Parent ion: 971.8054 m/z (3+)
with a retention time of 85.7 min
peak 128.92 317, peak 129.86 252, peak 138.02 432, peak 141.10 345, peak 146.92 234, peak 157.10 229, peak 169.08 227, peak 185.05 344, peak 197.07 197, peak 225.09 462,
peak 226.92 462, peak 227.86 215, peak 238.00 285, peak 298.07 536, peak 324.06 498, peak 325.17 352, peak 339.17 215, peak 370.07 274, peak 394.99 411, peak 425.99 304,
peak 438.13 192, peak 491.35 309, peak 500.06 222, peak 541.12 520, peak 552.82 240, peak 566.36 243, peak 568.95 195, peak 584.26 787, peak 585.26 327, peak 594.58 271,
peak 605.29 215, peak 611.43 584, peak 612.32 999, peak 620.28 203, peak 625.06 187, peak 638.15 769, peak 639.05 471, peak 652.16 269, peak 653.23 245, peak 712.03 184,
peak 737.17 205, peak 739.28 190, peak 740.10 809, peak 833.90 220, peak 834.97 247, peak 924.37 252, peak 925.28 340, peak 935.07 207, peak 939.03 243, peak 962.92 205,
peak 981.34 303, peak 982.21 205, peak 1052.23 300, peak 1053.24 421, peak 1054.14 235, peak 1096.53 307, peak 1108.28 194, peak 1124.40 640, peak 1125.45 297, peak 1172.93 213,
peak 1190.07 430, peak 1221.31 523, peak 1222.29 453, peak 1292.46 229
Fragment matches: {"y1-H2O": 128.92, "y1": 146.92, "a2": 197.07, "b2": 225.09, "b4(2+)": 226.92, "b3": 324.06, "y3-H2O": 370.07, "b10(2+)": 491.35, "y5-H2O or b12-H2O(2+)": 566.36, "y5": 584.26, "y5 isotope": 585.26, "b6": 625.06, "b16-H2O(2+)": 737.17, "b7": 740.10, "b9": 924.37, "b10": 981.34, "b10 isotope": 982.21, "b11": 1052.23, "y10": 1124.40, "y10 isotope": 1125.45, "y24(2+)": 1172.93, "y11": 1221.31, "y11 isotope": 1222.29, "y12": 1292.46}
Candidate: SHVEDGDIAGAPASSPEAPPAEQDPVQLK with an M+1 precursor (confidence 0.90)
Elemental formula: C124H194N34O47; Intensity explained: 40%; Cleavages seen: 14 of 28; Observed mass: 2912.394 Da (M+1 peak); Order not shown by the fragments: S1-H2, I8-A9, P12-E17, P20-D24, P25-L28

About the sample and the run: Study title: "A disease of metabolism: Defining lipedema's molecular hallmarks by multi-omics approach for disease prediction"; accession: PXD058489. Source organism: Homo sapiens. The sample: run type: fraction series; material: subcutaneous adipose tissue; fraction: gel slice 1. Proteins were subjected to digestion with trypsin. Instrument for these spectra: Orbitrap Fusion Lumos. Fragments were measured at unit resolution, so match them within 0.5 m/z.